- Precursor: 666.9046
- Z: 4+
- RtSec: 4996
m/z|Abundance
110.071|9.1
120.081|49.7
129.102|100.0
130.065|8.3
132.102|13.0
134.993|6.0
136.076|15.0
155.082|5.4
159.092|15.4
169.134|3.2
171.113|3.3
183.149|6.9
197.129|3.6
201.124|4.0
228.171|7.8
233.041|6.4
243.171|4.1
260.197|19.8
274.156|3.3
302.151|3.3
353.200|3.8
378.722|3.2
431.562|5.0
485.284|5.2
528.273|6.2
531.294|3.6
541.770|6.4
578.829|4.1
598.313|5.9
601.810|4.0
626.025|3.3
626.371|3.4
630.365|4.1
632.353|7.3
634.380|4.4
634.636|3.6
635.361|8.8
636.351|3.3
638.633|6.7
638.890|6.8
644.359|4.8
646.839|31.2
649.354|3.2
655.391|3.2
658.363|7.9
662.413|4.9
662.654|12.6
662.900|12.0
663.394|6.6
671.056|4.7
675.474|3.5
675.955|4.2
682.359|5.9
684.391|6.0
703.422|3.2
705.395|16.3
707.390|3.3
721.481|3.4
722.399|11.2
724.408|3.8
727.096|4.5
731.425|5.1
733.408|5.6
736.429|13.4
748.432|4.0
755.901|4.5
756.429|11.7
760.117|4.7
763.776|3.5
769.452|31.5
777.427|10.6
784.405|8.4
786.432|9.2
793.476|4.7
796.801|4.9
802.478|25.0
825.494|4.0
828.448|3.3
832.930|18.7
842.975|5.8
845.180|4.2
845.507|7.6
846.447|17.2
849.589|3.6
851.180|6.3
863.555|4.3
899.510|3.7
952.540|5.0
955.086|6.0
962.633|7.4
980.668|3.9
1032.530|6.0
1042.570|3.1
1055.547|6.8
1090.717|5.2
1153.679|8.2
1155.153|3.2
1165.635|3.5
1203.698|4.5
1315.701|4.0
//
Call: [+42.0106]-SLRKQTPSDFLKQIIGRPVVVKL
ID confidence: 99%
Other contenders: none
Elemental formula: C122H210N34O32
Monoisotopic mass: 2663.5850 Da
Precursor mass error: +1.6 ppm
Matched intensity: 37%
Bonds covered: 14 of 22
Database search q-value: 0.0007
Source protein: U6 snRNA-associated Sm-like protein LSm6 (LSM6, P62312)
Observed mass: 2663.589 Da
Peaks accounted for: 120.081 = imm(F), 132.102 = y1, 243.171 = y2-NH3, 260.197 = y2, 378.722 = b6++, 528.273 = b9++, 601.810 = b10++, 649.354 = b11-H2O++, 655.391 = b5, 658.363 = b11++, 662.413 = precursor-H2O++++, 662.654 = precursor-NH3++++, 662.900 = precursor-NH3++++ iso1, 671.056 = b17+++, 722.399 = b12++, 736.429 = b19+++, 756.429 = b6, 769.452 = b20+++, 777.427 = b13-H2O++, 786.432 = b13++, 802.478 = b21+++, 842.975 = b14++, 845.180 = b22+++, 845.507 = b22+++ iso1, 899.510 = b15++, 955.086 = y17++, 980.668 = y9, 1055.547 = b9, 1153.679 = b20++, 1315.701 = b11

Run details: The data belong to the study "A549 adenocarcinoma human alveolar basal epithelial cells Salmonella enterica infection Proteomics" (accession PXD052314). Species listed for the study: Escherichia coli and Homo sapiens. Sample details: strain: A549; material: cells. Protease digestion: not performed. The spectra come from Orbitrap Exploris 480, and fragmentation was by HCD.